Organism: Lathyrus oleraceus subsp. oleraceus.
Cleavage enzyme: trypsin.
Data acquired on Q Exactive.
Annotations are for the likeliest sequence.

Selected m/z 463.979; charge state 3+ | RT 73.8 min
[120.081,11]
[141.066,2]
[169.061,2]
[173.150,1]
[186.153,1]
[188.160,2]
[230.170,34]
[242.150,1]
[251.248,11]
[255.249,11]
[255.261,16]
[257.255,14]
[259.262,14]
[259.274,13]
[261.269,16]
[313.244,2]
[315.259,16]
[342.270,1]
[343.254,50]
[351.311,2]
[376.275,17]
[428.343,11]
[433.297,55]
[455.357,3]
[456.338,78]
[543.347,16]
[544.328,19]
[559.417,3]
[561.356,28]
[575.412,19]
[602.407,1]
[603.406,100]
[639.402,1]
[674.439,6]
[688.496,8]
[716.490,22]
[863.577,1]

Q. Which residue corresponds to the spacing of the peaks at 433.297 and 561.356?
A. gap=128.059; residue=glutamine (Q); residue mass=128.059

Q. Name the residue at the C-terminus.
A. K, that is, lysine.

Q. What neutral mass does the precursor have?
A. Multiplying (m/z − 1.00728) by 3 gives a neutral mass of 1388.915 Da.

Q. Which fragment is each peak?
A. 376.275: y1+ | 433.297: y2+ | 561.356: y3+ | 674.439: y4+ | 343.254: b1+ | 456.338: b2+ | 603.406: b3+ | 716.490: b4+ | 543.347: y3-H2O+ | 544.328: y3-NH3+ | 315.259: a1+ | 428.343: a2+ | 575.412: a3+ | 688.496: a4+ | 242.150: int(IQ) | 120.081: imm F | 230.170: intact tag

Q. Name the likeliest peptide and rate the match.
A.
- [TMT6plex]-LIFIIQGK[TMT6plex] (high)

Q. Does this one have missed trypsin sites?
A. No missed sites.

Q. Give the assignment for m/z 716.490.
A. m/z 716.490 is b4+: the first 4 residues (LIFI), charge 1+.

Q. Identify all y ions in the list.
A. y1, y2, y3 and y4.

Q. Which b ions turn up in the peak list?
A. b1, b2, b3 and b4.